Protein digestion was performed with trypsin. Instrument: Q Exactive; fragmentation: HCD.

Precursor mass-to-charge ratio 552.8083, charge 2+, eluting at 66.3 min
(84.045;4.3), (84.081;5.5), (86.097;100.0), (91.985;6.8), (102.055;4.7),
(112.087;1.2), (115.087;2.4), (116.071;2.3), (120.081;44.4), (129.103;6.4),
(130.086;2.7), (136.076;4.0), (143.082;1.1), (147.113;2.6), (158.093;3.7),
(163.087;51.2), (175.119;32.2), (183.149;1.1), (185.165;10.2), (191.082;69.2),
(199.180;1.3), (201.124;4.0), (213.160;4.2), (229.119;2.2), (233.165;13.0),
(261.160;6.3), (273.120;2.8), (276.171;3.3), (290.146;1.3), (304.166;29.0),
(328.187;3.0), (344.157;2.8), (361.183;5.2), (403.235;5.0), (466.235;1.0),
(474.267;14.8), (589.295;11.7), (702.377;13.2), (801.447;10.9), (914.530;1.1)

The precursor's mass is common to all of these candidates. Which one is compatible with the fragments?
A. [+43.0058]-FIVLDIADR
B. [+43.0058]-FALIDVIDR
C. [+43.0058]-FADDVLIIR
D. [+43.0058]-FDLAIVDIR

Pick A, [+43.0058]-FIVLDIADR.

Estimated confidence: 90%
Peak labels: 86.097 immonium L/I; 191.082 b1; 163.087 a1; 120.081 immonium F; 175.119 y1; 304.166 b2; 474.267 y4; 702.377 y6; 589.295 y5; 801.447 y7; 185.165 int(IV-CO); 361.183 y3; 403.235 b3; 213.160 int(IV); 201.124 int(LD-CO); 158.093 y1-NH3; 276.171 a2; 328.187 int(VLD); 273.120 y2-NH3; 344.157 y3-NH3; 229.119 int(LD); 290.146 y2; 112.087 immonium R-NH3; 914.530 y8